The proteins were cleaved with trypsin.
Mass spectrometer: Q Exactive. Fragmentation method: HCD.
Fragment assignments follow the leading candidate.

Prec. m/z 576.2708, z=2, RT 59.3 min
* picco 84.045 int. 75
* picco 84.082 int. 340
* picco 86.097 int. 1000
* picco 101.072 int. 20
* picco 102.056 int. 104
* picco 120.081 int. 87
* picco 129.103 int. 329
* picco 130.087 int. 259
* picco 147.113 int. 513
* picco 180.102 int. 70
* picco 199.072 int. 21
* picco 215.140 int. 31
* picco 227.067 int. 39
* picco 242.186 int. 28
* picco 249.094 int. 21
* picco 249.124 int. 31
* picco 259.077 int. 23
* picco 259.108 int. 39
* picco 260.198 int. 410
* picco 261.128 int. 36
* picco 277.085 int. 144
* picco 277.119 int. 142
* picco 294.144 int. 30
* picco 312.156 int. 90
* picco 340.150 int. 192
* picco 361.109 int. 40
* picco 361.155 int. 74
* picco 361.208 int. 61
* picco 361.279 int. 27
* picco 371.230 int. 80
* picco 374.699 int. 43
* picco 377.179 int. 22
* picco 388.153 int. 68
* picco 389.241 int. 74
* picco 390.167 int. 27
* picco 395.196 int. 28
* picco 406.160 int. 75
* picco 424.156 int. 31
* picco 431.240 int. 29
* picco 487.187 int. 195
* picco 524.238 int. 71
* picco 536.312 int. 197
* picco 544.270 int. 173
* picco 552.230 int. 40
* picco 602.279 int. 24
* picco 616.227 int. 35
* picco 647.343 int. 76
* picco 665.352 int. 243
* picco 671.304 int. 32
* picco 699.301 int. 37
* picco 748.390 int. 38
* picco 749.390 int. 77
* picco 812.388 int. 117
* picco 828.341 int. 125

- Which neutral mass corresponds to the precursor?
  A neutral mass of 1150.527 Da follows from (m/z − 1.00728) × 2.

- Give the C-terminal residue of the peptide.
  That is lysine (K).

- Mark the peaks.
  84.045 is a1, 84.082 is Imm-K-NH3, 86.097 is Imm-L/I, 101.072 is Imm-Q, 102.056 is Imm-E, 120.081 is Imm-F, 129.103 is y1-H2O, 130.087 is y1-NH3, 147.113 is y1, 199.072 is a2, 227.067 is b2, 242.186 is y2-H2O, 249.124 is EF-CO internal, 259.077 is M[+15.9949]E-H2O internal, 259.108 is EF-H2O internal, 260.198 is y2, 261.128 is LM[+15.9949] internal, 277.085 is M[+15.9949]E internal, 277.119 is EF internal, 312.156 is a3, 340.150 is b3, 371.230 is y3-H2O, 388.153 is EFE-H2O internal, 389.241 is y3, 390.167 is LM[+15.9949]E internal, 406.160 is EFE internal, 424.156 is M[+15.9949]EF internal, 487.187 is b4, 536.312 is y4, 544.270 is parent-CH4SO 2+, 552.230 is b5-CH4SO, 616.227 is b5, 647.343 is y5-H2O, 665.352 is y5, 699.301 is b6-CH4SO, 748.390 is y6-CH4SO, 812.388 is y6, 828.341 is b7-CH4SO

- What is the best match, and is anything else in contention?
  [-17.0265]-QDLM[+15.9949]EFEIK
Estimated confidence: 99%

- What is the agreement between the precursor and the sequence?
  Referenced to the computed m/z of 576.2681, the error is +4.7 ppm.